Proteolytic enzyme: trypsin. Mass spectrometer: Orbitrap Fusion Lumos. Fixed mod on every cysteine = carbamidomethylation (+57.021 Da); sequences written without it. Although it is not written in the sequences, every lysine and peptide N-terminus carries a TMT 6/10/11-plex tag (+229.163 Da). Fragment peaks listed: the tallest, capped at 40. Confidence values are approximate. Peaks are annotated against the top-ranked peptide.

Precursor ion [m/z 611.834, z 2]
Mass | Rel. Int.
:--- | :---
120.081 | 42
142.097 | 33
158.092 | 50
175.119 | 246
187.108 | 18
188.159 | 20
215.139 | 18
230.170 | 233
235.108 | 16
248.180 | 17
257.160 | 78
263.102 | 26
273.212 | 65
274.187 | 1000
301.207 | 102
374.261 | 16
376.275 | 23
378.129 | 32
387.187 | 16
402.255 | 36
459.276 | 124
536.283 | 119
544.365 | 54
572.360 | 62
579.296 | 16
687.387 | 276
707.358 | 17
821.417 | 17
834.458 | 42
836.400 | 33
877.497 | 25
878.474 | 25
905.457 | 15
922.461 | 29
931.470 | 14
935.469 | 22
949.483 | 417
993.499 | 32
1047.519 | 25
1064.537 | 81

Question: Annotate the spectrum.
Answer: 175.12 is y1 +R | 274.19 is y2 +V | 536.28 is y4 +FD | 821.42 is y7 +GID | 922.46 is y8 +T | 301.21 is b1 +A | 402.26 is b2 +T | 459.28 is b3 +G | 572.36 is b4 +I | 687.39 is b5 +D | 834.46 is b6 +F | 949.48 is b7 +D | 158.09 is y1-17 | 257.16 is y2-17 | 931.47 is b7-18 | 273.21 is a1 | 374.26 is a2 | 544.37 is a4 | 235.11 is int. DF-28 | 263.10 is int. DF | 378.13 is int. DFD | 387.19 is int. TGID | 120.08 is imm(F) | 230.17 is cleaved tag

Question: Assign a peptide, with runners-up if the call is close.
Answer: ATGIDFDVR
ID confidence: 99%